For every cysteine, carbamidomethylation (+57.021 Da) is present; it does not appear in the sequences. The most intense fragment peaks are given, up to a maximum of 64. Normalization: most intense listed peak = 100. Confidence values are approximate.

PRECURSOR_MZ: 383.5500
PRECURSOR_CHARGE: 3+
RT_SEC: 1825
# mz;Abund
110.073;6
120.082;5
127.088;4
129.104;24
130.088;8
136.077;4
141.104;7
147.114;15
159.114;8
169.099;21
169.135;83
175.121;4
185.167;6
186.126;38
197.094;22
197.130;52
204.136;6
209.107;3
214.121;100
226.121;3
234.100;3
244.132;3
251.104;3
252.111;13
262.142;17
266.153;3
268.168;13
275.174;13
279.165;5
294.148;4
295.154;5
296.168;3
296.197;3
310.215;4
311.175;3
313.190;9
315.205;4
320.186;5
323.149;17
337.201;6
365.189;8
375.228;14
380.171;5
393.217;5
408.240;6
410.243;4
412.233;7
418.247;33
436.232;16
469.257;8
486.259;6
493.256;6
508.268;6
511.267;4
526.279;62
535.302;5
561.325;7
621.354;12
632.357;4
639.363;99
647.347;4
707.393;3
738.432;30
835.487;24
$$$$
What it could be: {"VNVPVIGGHAGK selected as M+1": "90%"}
PTMs: none; Elemental formula: C51H86N16O14; Theoretical neutral mass: 1146.6509 Da; Intensity explained: 75%; From protein: Malate dehydrogenase, mitochondrial (MDH2, P40926); Protein positions: 192-203; Protein's organism: Homo sapiens; Stretches of unproven order: V1-N2
Fragment assignments: 147.114 y1 | 204.136 y2 | 275.174 y3 | 412.233 y4 | 469.257 y5 | 526.279 y6 | 639.363 y7 | 320.186 y7^2 | 738.432 y8 | 835.487 y9 | 418.247 y9^2 | 279.165 y9^3 | 214.121 b2 | 313.190 b3 | 410.243 b4 | 129.104 y1-H2O | 130.088 y1-NH3 | 197.094 b2-NH3 | 393.217 b4-NH3 | 186.126 a2 | 169.135 internal VP-CO | 197.130 internal VP | 209.107 internal HA | 252.111 internal GGH | 310.215 internal PVI | 311.175 internal NVP | 323.149 internal GGHA | 110.073 immonium H

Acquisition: Species of origin: Homo sapiens. Proteolysis: trypsin. MS2 fragmentation method: HCD.